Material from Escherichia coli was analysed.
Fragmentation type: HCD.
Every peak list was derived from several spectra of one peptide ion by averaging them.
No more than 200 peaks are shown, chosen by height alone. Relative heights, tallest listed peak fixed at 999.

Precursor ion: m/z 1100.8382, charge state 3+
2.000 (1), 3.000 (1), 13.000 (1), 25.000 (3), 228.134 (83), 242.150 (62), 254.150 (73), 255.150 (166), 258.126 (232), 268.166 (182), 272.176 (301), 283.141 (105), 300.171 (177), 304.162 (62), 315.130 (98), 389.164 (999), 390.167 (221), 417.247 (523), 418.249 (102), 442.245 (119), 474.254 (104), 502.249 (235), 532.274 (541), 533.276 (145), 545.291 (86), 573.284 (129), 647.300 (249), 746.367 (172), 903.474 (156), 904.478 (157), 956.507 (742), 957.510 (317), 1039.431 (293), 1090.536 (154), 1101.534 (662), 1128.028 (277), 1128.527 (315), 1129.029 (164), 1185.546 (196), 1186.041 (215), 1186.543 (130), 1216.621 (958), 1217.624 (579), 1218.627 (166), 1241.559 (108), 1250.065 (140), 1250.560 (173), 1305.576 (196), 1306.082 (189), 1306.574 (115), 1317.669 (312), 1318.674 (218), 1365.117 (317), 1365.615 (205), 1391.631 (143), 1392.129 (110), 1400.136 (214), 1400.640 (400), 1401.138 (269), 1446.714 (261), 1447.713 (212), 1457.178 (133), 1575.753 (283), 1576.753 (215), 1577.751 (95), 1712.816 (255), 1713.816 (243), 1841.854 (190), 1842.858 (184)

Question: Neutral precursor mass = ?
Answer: First m/z − 1.00728, then × 3: 3299.493 Da.

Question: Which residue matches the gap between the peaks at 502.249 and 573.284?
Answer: The match is alanine (A): gap 71.035, residue mass 71.037.

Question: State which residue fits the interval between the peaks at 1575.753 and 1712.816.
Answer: Difference 137.063, in line with histidine (H) (residue mass 137.059).

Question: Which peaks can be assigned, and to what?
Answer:
ion	m/z
y2	304.162
y3	417.247
y4	532.274
y5	647.300
y6	746.367
y8	956.507
y10	1216.621
y11	1317.669
y12	1446.714
y13	1575.753
y14	1712.816
y15	1841.854
y19(2+)	1128.028
y20(2+)	1185.546
y21(2+)	1250.065
y24(2+)	1400.136
b3	389.164
b4	502.249
b5	573.284
y4-17(2+)	258.126
y21-17(2+)	1241.559
y22-17(2+)	1305.576
y24-17(2+)	1391.631
a4	474.254
a5	545.291
int QV	228.134
int WL-28	272.176
int WL	300.171
int GEQ	315.130
int AWLA	442.245
b3 iso1	390.167
y3 iso1	418.249
y4 iso1	533.276
y8 iso1	957.510
y19(2+) iso1	1128.527
y19(2+) iso2	1129.029
y20(2+) iso1	1186.041
y20(2+) iso2	1186.543
y10 iso1	1217.624
y10 iso2	1218.627
y21(2+) iso1	1250.560
y22-17(2+) iso1	1306.082
y22-17(2+) iso2	1306.574
y11 iso1	1318.674
y24-17(2+) iso1	1392.129
y24(2+) iso1	1400.640
y24(2+) iso2	1401.138
y12 iso1	1447.713
y13 iso1	1576.753
y13 iso2	1577.751
y14 iso1	1713.816
y15 iso1	1842.858

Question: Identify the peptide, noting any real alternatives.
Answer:
1. MAWLATQEN[+0.9840]GEQVEHEETPYPLVDDLER, 99%